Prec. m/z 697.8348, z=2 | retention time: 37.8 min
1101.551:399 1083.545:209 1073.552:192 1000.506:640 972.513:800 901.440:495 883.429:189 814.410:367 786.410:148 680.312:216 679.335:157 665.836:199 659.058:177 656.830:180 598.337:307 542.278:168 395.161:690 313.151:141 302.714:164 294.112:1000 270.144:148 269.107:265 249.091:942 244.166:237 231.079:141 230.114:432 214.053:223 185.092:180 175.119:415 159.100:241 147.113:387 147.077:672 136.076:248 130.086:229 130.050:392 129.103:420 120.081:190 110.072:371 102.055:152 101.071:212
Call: RQLAESESVTM(ox)Q [confident]
PTMs: oxidation on M11 | Elemental formula: C55H95N17O23S | Calculated monoisotopic mass: 1393.6507 Da | Mass error: +3.1 ppm | Cleavages seen: 6 of 11 | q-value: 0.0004 | Neutral mass: 1393.655 Da | Specificity: one end was not made by the enzyme
Identified fragments:
m/z 101.071: imm. Q
m/z 102.055: imm. E
m/z 130.050: y1-NH3
m/z 147.077: y1
m/z 230.114: y2-CH4SO
m/z 231.079: int(TM(ox)-H2O)
m/z 249.091: int(TM(ox))
m/z 294.112: y2
m/z 395.161: y3
m/z 542.278: b10-H2O 2+
m/z 598.337: b5
m/z 665.836: parent-CH4SO 2+
m/z 786.410: a7
m/z 814.410: b7
m/z 883.429: b8-H2O
m/z 901.440: b8
m/z 972.513: a9
m/z 1000.506: b9
m/z 1083.545: b10-H2O
m/z 1101.551: b10

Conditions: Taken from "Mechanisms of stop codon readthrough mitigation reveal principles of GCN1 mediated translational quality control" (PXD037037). The study's record names Caenorhabditis elegans and Homo sapiens. Proteins were proteolysed with trypsin. Setup: Q Exactive HF, HCD.